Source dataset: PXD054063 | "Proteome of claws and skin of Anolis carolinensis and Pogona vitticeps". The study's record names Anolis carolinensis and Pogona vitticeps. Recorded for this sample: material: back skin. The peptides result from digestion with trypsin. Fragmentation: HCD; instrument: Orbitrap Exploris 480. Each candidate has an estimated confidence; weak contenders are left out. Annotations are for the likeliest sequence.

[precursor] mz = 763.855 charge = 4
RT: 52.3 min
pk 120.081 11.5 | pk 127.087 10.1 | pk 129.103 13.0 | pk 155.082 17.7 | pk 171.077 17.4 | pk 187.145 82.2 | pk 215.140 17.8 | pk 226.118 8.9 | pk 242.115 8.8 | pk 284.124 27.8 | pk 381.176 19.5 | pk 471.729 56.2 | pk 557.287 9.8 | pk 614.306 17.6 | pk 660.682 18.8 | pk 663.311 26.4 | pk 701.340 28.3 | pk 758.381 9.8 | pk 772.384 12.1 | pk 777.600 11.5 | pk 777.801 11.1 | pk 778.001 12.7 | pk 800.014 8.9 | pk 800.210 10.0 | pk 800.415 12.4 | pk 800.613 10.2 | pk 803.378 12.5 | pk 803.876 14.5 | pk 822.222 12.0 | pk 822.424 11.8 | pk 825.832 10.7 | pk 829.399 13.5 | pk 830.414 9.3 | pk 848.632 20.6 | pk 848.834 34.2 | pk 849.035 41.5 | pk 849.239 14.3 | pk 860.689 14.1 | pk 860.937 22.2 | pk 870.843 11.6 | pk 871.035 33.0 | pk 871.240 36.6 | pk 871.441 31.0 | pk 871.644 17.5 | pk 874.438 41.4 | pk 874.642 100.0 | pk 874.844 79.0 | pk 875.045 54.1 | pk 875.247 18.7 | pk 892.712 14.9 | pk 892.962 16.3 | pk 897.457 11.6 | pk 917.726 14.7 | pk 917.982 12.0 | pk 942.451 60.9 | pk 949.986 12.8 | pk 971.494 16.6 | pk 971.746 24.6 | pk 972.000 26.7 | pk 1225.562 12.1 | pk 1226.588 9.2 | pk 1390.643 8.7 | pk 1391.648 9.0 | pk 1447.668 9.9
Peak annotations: 557.29 = y5, 614.31 = y6 +G, 701.34 = y7 +S, 772.38 = y8 +A, 829.40 = y9 +G, 942.45 = y10 +P[Oxidation], 471.73 = y10++, 1225.56 = y13 +PGE, 803.38 = y17++, 155.08 = b2 +GP, 663.31 = b8, 1390.64 = b15, 1447.67 = b16 +G, 127.09 = a2, 242.12 = int(P[Oxidation]GA), 284.12 = int(PGE), 381.18 = int(P[Oxidation]GPP[Oxidation]), 120.08 = imm(F), 803.88 = y17++ isotope, 1391.65 = b15 isotope
Sequence: GPP[Oxidation]GPP[Oxidation]GAP[Oxidation]GPQGFQGPPGEPGEP[Oxidation]GASGPMGPR - less likely, 30%